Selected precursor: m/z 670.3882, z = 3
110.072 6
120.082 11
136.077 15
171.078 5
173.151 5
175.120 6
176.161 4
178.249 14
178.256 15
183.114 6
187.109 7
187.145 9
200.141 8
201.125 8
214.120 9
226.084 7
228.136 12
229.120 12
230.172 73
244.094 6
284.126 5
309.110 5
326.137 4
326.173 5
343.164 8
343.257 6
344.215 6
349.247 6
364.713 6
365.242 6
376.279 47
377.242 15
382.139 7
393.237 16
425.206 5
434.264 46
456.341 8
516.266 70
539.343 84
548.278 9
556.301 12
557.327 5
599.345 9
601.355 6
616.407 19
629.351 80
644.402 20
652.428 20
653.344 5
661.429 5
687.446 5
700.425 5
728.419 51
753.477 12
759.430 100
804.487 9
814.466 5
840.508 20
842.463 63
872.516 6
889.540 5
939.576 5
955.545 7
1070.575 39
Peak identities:
376.279 → y1 +K[+229.1629]
539.343 → y2 +Y
652.428 → y3 +L
753.477 → y4 +T
377.242 → y4(2+)
840.508 → y5 +S
939.576 → y6 +V
344.215 → b1 +[+229.1629]-N
516.266 → b3 +GD
629.351 → b4 +I
728.419 → b5 +V
842.463 → b6 +N
955.545 → b7 +I
1070.575 → b8 +D
601.355 → a4
700.425 → a5
814.466 → a6
187.109 → internal-VS
200.141 → internal-NI-28
201.125 → internal-DI-28
214.120 → internal-VN
228.136 → internal-NI
229.120 → internal-DI
343.164 → internal-NID
136.077 → Y immonium
230.172 → intact tag
Leading candidate: [+229.1629]-NGDIVNIDVSTLYK[+229.1629]
Estimated probability: 99%
Theoretical neutral mass: 2008.1247 Da
Precursor error: +9.0 ppm
Explained intensity: 62%
Taxon: Desulfitobacterium hafniense
Residues the ladder does not order: G2-D3

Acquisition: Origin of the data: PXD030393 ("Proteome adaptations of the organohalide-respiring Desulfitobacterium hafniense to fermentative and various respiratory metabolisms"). Organism(s): Desulfitobacterium hafniense DCB-2. Proteins were subjected to digestion with trypsin. Instrument: Orbitrap Fusion Lumos; fragmentation: HCD.